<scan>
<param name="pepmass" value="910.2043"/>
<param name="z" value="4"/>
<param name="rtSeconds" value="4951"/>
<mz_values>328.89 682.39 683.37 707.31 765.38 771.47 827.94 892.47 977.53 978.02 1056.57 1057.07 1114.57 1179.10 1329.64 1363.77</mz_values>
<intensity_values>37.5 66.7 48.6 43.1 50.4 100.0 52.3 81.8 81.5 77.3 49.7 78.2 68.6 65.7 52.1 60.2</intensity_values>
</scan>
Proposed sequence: TVGPTEVAQVGGADEDGTGLEQYPTEHKPSVIVTR - 0.60
Explained peaks: y12++ = 682.39; y7 = 771.47; y14++ = 827.94; y15++ = 892.47; y17++ = 977.53; y19++ = 1056.57; y19++ M+1 = 1057.07; y12 = 1363.77

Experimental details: Derived from Mus musculus. Enzyme: trypsin. Precursors were fragmented using HCD; instrument: Orbitrap Exploris 480.